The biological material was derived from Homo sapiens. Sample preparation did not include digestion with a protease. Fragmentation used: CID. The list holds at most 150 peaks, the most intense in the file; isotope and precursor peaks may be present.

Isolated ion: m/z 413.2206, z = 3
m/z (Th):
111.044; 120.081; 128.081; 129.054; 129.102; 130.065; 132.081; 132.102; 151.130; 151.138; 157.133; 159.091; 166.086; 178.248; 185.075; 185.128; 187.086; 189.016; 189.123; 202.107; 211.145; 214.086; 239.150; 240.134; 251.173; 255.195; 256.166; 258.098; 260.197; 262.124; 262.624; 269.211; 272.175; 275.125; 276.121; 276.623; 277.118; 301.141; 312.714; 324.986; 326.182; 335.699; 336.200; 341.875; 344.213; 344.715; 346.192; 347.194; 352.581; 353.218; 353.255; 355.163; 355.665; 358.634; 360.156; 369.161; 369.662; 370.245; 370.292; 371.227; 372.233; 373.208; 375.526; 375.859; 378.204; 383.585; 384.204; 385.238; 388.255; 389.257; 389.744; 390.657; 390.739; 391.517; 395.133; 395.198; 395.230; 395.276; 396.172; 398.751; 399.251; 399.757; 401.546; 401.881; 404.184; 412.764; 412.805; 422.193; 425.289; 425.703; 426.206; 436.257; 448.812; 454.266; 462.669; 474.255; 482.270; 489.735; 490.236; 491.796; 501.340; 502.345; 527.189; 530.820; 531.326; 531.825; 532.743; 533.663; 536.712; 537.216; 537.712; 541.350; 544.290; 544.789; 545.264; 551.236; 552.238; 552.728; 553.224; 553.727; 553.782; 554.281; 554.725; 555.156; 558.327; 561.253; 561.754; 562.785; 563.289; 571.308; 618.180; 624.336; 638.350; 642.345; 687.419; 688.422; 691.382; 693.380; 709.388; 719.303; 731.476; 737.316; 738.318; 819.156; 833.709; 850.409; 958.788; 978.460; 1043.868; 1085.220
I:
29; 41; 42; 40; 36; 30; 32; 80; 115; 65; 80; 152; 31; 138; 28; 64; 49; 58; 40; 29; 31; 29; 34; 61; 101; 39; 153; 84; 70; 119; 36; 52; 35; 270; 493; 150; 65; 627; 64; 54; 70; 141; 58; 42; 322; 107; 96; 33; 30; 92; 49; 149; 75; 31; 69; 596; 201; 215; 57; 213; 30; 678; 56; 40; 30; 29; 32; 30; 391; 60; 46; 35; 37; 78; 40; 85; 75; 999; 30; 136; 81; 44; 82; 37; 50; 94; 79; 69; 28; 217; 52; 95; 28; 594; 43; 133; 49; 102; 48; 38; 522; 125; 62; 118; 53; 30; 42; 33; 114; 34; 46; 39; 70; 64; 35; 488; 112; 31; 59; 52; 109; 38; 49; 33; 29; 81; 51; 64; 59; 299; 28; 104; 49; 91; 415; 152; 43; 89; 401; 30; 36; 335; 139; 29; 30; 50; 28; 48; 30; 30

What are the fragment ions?
120.081 = immonium F | 132.102 = y1 | 159.091 = immonium W | 251.173 = y4++ | 260.197 = y2 | 275.125 = b2 | 276.121 = b4++ | 276.623 = b4++ M+1 | 335.699 = y5-NH3++ | 336.200 = y5-NH3++ M+1 | 344.213 = y5++ | 344.715 = y5++ M+1 | 360.156 = b5-H2O++ | 369.161 = b5++ | 369.662 = b5++ M+1 | 370.245 = y3-H2O | 371.227 = y3-NH3 | 372.233 = y3-NH3 M+1 | 388.255 = y3 | 389.257 = y3 M+1 | 404.184 = b3-H2O | 422.193 = b3 | 425.703 = b6++ | 426.206 = b6++ M+1 | 482.270 = y7++ | 489.735 = b7++ | 490.236 = b7++ M+1 | 501.340 = y4 | 502.345 = y4 M+1 | 545.264 = b8-NH3++ | 551.236 = b4 | 552.238 = b4 M+1 | 553.782 = b8++ | 554.281 = b8++ M+1 | 687.419 = y5 | 688.422 = y5 M+1 | 719.303 = b5-H2O | 737.316 = b5 | 738.318 = b5 M+1 | 978.460 = b7

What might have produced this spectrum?
HHFEWIQKL
Probability correct: 99%

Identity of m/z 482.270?
The ion observed at m/z 482.270 is y7++. It represents the last 7 residues (FEWIQKL), charge 2+.

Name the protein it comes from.
Testisin (PRSS21, Q9Y6M0), residues 276 to 284.

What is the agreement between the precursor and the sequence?
Using the theoretical m/z of 413.2207, one obtains an error of -0.3 ppm.